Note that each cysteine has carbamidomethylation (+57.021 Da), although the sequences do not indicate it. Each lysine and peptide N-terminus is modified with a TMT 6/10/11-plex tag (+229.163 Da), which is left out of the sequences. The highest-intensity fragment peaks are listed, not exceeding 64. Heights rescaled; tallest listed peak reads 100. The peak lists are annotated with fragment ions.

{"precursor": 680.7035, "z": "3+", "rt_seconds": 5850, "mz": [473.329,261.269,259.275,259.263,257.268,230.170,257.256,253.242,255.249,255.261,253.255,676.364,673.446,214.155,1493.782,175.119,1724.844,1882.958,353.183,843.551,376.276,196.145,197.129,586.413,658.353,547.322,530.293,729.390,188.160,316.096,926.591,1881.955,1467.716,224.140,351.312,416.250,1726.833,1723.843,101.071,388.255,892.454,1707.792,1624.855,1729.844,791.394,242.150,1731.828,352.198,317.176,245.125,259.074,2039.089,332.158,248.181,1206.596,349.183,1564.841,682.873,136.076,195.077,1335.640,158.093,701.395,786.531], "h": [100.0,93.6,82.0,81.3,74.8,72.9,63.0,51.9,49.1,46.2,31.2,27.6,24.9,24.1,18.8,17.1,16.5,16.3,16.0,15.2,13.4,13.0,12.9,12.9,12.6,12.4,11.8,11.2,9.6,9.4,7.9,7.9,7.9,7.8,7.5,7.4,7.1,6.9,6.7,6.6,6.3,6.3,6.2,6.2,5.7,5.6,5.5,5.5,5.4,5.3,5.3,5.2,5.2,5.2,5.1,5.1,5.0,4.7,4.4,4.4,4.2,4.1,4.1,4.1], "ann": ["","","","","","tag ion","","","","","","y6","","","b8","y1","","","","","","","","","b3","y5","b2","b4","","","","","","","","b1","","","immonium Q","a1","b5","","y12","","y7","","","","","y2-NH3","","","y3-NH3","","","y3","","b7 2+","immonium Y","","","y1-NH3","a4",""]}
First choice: WNQAYKDEVVSSR [90%]
Elemental formula: C85[13C]8H144N22[15N]2O27 | Mass error: +2.2 ppm | Bonds covered: 10 of 12 | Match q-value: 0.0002 | Measured neutral mass: 2039.089 Da | Residues whose order the peaks leave open: none

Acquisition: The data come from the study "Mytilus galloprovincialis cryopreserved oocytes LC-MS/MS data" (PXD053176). The sample under study is from Mytilus galloprovincialis. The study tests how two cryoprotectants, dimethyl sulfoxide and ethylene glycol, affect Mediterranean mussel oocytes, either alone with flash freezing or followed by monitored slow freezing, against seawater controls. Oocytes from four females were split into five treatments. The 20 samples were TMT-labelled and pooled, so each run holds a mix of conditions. Sample conditions: material: oocytes; multiplexed conditions: seawater control, DMSO 1.5 M, ethylene glycol 1.5 M, each cryoprotectant with flash freezing or monitored slow freezing; fraction: 6. Proteins were proteolysed with trypsin. Acquisition instrument: LTQ Orbitrap Elite.